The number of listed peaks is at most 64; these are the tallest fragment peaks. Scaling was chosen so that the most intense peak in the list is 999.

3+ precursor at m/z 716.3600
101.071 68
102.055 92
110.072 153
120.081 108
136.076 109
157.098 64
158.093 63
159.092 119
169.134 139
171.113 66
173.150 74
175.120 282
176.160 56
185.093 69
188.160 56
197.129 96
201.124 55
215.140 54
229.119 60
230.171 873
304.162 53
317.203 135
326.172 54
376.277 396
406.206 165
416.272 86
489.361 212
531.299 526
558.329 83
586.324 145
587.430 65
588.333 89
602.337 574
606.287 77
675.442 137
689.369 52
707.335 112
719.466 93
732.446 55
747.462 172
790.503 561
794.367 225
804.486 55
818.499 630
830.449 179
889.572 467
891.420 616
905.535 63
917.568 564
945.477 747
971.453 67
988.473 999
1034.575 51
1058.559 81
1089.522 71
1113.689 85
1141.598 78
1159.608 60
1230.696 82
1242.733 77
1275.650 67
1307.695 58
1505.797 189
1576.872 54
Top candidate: [TMT6plex]-SVDALDDLTPPSTAESGSR
Est. probability: 99%
Modifications: a TMT 6/10/11-plex tag on the N-terminus; Theoretical neutral mass: 2146.0593 Da; Explained intensity: 54%; Cleavages seen: 14 of 18; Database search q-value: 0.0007; Protein: Lipolysis-stimulated lipoprotein receptor (LSR, Q86X29); Taxon: Homo sapiens; Residues whose order the peaks leave open: L5-D6, A14-E15, S16-S18
Ions assigned: 175.120 y1; 406.206 y4; 606.287 y6; 707.335 y7; 794.367 y8; 891.420 y9; 988.473 y10; 1089.522 y11; 317.203 b1; 416.272 b2; 531.299 b3; 602.337 b4; 830.449 b6; 945.477 b7; 1058.559 b8; 1159.608 b9; 158.093 y1-NH3; 971.453 y10-NH3; 1141.598 b9-H2O; 157.098 internal PS-CO; 185.093 internal PS; 197.129 internal LT-H2O; 201.124 internal LD-CO; 215.140 internal LT; 229.119 internal LD; 102.055 Imm-E; 230.171 cleaved tag

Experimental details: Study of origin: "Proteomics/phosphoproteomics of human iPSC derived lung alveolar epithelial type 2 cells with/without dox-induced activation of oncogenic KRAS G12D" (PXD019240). In terms of species, the sample is from Homo sapiens. Sample conditions: strain: iPSC line with NKX2-1 GFP and SFTPC tdTomato reporters; material: iPSC-derived alveolar epithelial type 2 cells; genotype: doxycycline-inducible KRAS G12D in AAVS1; extract: whole proteome; tmt mix: doxycycline vs vehicle. For digestion, trypsin was used. Run on Q Exactive HF-X. Processing: isotope clusters collapsed and converted to charge 1; other peaks left as measured.